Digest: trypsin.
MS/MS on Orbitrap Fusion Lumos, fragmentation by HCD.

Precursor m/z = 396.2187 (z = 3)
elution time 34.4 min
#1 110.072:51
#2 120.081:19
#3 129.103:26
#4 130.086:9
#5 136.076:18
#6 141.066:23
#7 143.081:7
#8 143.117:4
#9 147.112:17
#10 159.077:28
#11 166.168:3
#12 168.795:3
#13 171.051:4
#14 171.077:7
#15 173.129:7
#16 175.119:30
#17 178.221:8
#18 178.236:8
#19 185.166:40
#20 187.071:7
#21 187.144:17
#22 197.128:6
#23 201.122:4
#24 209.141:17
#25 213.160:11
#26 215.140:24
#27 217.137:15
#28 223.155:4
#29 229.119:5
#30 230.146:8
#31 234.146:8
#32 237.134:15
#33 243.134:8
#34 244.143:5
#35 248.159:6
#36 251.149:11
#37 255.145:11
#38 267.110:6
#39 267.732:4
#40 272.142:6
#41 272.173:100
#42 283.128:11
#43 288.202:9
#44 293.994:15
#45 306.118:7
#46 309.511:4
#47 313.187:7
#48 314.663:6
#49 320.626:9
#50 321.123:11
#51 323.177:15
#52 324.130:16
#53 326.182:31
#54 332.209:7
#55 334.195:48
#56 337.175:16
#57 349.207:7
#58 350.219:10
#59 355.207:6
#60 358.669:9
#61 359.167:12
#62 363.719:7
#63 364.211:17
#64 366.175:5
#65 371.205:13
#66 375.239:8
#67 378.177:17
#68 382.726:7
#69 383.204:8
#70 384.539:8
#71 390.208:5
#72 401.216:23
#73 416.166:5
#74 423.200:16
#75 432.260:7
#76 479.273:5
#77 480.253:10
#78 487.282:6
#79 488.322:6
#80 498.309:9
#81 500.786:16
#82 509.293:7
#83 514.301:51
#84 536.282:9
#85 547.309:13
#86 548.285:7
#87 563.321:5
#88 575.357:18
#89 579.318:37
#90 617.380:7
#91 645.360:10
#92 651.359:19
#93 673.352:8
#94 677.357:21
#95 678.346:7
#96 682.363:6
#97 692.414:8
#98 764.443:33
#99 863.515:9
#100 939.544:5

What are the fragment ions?
mz,ion
175.12,y1
272.17,y2
401.22,y3
514.30,y4
651.36,y5
326.18,y5 2+
764.44,y6
382.73,y6 2+
863.52,y7
432.26,y7 2+
500.79,y8 2+
334.20,y8 3+
187.07,b2
324.13,b3
423.20,b4
536.28,b5
337.18,b6 2+
255.15,y2-NH3
383.20,y3-H2O
306.12,b3-H2O
159.08,a2
390.21,parent-H2O 3+
350.22,internal HVL
366.18,internal EHV
487.28,internal HVLH
110.07,immonium H

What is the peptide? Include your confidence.
GEHVLHLEPR
Conf.: very high, 99%